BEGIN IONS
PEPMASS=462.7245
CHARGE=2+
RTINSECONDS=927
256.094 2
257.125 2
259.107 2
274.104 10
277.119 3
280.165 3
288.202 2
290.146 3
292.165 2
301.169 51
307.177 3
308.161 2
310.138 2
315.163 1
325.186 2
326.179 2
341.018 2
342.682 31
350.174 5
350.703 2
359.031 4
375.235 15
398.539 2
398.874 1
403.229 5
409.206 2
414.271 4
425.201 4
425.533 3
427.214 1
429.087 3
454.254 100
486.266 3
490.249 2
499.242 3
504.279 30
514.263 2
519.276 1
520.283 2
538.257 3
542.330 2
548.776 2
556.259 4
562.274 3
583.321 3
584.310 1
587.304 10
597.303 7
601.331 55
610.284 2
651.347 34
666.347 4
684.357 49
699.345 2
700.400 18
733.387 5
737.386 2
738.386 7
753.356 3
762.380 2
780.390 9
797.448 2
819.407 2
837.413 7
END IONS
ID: SGEFESIR, probability 99%
Share of listed intensity explained: 21% | Backbone bonds with an ion: 6 of 7 | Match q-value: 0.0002 | Protein: 3-hydroxyacyl-CoA dehydrogenase (MXAN_5136, Q1D233) | Protein positions: 546-553 | Neutral mass: 923.434 Da | Stretches of unproven order: I7-R8
Peak annotations:
m/z 256.094: b3-H2O
m/z 274.104: b3
m/z 288.202: y2
m/z 326.179: y5++
m/z 375.235: y3
m/z 486.266: y4-H2O
m/z 504.279: y4
m/z 651.347: y5
m/z 762.380: y6-H2O
m/z 780.390: y6
m/z 819.407: y7-H2O
m/z 837.413: y7
Further peaks fit a co-eluting peptide: QPVPTLDR [z=2] - y2 290.146, b3 325.186, y3 403.229, y5 601.331, y6 700.400, y7 797.448

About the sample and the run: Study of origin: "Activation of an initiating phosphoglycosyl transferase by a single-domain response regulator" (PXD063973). Organism of origin: Myxococcus xanthus DK 1622. The sample: strain: DK1622 background; material: cells. Proteolytic enzyme: trypsin. Fragmentation by HCD; spectra measured on Orbitrap Exploris 480.